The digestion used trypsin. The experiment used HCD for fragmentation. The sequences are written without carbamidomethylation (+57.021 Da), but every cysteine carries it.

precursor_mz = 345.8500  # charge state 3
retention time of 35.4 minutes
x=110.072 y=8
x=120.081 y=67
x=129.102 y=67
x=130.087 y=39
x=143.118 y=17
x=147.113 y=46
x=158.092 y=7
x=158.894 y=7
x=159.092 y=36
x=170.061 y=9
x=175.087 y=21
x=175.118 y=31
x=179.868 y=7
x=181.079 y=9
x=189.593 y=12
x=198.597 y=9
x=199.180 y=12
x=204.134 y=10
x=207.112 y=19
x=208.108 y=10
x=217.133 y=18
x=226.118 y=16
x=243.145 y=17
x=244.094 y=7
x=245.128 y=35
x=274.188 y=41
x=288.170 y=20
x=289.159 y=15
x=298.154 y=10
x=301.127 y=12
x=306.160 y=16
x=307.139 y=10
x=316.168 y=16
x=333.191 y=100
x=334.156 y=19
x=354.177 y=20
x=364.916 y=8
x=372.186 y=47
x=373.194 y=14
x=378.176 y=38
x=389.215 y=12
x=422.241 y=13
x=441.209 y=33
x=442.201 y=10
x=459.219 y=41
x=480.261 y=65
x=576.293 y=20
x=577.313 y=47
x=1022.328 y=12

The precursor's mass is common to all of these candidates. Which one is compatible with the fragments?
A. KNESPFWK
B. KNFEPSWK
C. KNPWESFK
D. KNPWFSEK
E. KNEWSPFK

Option A.

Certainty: 0.90
Annotated peaks: 120.081 immonium F | 129.102 y1-H2O+ | 130.087 y1-NH3+ | 147.113 y1+ | 159.092 immonium W | 217.133 int. PF-CO | 226.118 b2-NH3+ | 243.145 b2+ | 244.094 int. NE | 245.128 int. PF | 289.159 y4++ | 306.160 int. FW-CO | 316.168 y2-NH3+ | 333.191 y2+ | 334.156 int. FW | 354.177 b3-H2O+ | 372.186 b3+ | 441.209 b4-H2O+ | 459.219 b4+ | 480.261 y3+ | 577.313 y4+